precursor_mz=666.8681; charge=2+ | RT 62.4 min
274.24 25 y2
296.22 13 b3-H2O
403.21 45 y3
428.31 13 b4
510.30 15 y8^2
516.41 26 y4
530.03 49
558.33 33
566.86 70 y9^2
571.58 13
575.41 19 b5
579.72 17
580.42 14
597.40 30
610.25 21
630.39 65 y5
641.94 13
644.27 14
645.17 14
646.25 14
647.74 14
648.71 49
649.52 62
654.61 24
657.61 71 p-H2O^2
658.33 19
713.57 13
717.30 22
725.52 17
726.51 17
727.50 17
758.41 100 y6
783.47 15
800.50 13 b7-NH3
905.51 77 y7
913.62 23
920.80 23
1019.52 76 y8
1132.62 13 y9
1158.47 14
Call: LSLNFQNIEVR (99%)
Mods: none; Calculated mass: 1331.7197 Da; Share of listed intensity explained: 53%; Bond coverage: 8 of 10; Order taken from the database: L1-S2, V10-R11

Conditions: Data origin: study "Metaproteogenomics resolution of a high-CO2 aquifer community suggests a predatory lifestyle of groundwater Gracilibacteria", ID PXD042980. Filter protein extraction (SDS, sonication, TCA precipitation), SDS-PAGE with ten gel slices per lane, in-gel trypsin digestion; C18 nanoLC (82 min gradient) on LTQ Orbitrap Elite, CID top 20 DDA. Conditions of this sample: organism: groundwater microbial community; material: filtered groundwater biomass; setting: high-CO2 cold-water geyser groundwater; extract: SDS protein extract, in-gel tryptic digest. Cleaved with trypsin. Which instrument and fragmentation? LTQ Orbitrap Elite and CID. Low-resolution MS/MS; allow 0.5 m/z on fragment masses.